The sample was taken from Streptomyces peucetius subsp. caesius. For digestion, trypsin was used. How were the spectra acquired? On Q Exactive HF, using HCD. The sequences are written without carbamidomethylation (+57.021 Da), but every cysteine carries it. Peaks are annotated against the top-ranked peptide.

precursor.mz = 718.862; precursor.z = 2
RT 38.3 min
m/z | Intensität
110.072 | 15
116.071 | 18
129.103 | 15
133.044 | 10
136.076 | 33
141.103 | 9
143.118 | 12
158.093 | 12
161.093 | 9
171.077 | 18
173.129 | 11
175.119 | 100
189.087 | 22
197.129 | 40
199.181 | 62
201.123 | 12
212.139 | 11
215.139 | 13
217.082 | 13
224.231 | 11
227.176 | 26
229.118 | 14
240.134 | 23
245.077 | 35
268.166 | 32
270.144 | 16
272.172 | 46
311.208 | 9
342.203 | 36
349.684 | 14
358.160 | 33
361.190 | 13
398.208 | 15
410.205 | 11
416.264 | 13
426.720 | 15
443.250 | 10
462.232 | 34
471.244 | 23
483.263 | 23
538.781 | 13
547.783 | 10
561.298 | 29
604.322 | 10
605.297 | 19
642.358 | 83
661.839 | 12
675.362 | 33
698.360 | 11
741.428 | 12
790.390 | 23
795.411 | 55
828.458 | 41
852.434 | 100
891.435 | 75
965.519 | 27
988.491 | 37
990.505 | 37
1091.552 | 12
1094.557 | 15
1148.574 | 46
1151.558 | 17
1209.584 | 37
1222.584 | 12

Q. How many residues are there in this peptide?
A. 13 amino acid residues.

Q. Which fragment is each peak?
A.
133.044,Imm-C(cam)
136.076,Imm-Y
158.093,y1-NH3
175.119,y1
197.129,b2-H2O
215.139,b2
268.166,b3-H2O
416.264,y4
642.358,y6
741.428,y7
828.458,y8
988.491,y9
1151.558,y10
1222.584,y11

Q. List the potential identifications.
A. LTAYCSVPEGIAR
Match confidence: 90%
Next best: none

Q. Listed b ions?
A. b2.

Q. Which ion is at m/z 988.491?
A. m/z 988.491 corresponds to y9, i.e. the last 9 residues (CSVPEGIAR), charge 1+.